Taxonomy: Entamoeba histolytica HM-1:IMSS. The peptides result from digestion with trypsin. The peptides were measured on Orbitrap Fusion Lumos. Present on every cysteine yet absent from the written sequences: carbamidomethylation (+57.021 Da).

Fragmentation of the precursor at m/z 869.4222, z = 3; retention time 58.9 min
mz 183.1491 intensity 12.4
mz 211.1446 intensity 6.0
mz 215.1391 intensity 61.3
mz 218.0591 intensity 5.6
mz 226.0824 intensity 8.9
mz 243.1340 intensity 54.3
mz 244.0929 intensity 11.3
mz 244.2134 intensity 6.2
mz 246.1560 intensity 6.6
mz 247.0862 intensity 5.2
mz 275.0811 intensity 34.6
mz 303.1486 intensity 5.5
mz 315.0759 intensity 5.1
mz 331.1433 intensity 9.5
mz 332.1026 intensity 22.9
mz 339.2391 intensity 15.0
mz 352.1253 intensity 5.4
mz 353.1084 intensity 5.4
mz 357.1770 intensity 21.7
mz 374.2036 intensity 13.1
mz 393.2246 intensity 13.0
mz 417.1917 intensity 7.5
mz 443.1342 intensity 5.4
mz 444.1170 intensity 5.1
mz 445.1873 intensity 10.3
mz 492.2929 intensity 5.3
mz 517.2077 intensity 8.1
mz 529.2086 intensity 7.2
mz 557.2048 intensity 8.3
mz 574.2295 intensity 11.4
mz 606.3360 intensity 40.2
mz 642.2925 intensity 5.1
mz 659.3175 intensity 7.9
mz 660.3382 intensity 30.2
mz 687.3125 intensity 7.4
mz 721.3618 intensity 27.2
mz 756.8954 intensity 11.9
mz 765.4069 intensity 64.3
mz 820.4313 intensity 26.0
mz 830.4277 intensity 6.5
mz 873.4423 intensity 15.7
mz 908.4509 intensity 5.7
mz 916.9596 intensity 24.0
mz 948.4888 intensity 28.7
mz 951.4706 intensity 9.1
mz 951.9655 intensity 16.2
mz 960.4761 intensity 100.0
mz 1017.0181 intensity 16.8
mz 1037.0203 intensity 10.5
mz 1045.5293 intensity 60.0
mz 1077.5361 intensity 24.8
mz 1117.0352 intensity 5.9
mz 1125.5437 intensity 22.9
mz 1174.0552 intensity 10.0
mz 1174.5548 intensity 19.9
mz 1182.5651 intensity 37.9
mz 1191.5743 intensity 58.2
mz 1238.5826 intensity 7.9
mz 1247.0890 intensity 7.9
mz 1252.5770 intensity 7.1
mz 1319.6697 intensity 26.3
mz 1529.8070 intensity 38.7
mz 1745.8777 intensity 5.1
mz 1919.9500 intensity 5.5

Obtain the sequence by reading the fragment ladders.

Precursor m/z 869.4222, charge 3+, neutral mass 2605.245 Da.

y ions: C-terminus first, starting mass water plus a proton (19.018):
y2 246.1560: +227.1382 = a gap, perhaps A + R, or L/I + N, or Q + V
y3 393.2246: +147.0686 = F
y4 492.2929: +99.0683 = V
y5 606.3360: +114.0431 = N
y6 721.3618: +115.0258 = D
y7 820.4313: +99.0695 = V
y8 948.4888: +128.0575 = Q
y9 1077.5361: +129.0473 = E
y10 1191.5743: +114.0382 = N
y11 1319.6697: +128.0954 = K
y13 1529.8070: +210.1373 = a gap, perhaps L/I + P
y15 1745.8777: +216.0707 = a gap, perhaps D + T, or E + S
y17 1919.9500: +174.0723 = a gap consistent with S + S
Gap between the last y ion and the whole peptide (MH+): 686.30 = a gap that this step does not resolve

Here is the b series, read from the N-terminus and starting from a proton (1.007):
b2 243.1340: +242.1267 = a gap, perhaps E + L/I, or K + N
b3 357.1770: +114.0430 = N
b4 517.2077: +160.0307 = C(+57.02)
b5 574.2295: +57.0218 = G
b6 687.3125: +113.0830 = L/I

Result: (242.1267 Da)NCGL(174.0723 Da)(216.0707 Da)(210.1373 Da)KNEQVDNVF(227.1382 Da), incomplete where a mass is shown. Any L could be I.

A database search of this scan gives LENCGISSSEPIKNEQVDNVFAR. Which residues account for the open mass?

242.1267 = LE (calculated 242.127)
174.0723 = SS (calculated 174.064)
216.0707 = SE (calculated 216.075)
210.1373 = PI (calculated 210.137)
227.1382 = AR (calculated 227.138)
Its calculated mass is 2605.244 Da, and the precursor gives 2605.245.

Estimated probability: 99%
Peak annotations: 246.1560 (y2); 393.2246 (y3); 492.2929 (y4); 606.3360 (y5); 721.3618 (y6); 820.4313 (y7); 948.4888 (y8); 1077.5361 (y9); 1191.5743 (y10); 1319.6697 (y11); 660.3382 (y11^2); 1529.8070 (y13); 765.4069 (y13^2); 1745.8777 (y15); 873.4423 (y15^2); 916.9596 (y16^2); 1919.9500 (y17); 960.4761 (y17^2); 1017.0181 (y18^2); 1045.5293 (y19^2); 1125.5437 (y20^2); 1182.5651 (y21^2); 1247.0890 (y22^2); 243.1340 (b2); 357.1770 (b3); 517.2077 (b4); 574.2295 (b5); 687.3125 (b6); 1174.5548 (y10-NH3); 756.8954 (y13-NH3^2); 908.4509 (y16-NH3^2); 951.4706 (y17-H2O^2); 951.9655 (y17-NH3^2); 1037.0203 (y19-NH3^2); 1117.0352 (y20-NH3^2); 1174.0552 (y21-NH3^2); 1238.5826 (y22-NH3^2); 557.2048 (b5-NH3); 215.1391 (a2); 659.3175 (a6); 183.1491 (internal PI-CO); 211.1446 (internal PI); 218.0591 (internal CG); 226.0824 (internal EN-H2O); 244.0929 (internal EN); 247.0862 (internal NC-CO); 275.0811 (internal NC); 331.1433 (internal CGI); 332.1026 (internal NCG); 339.2391 (internal PIK); 445.1873 (internal NCGI)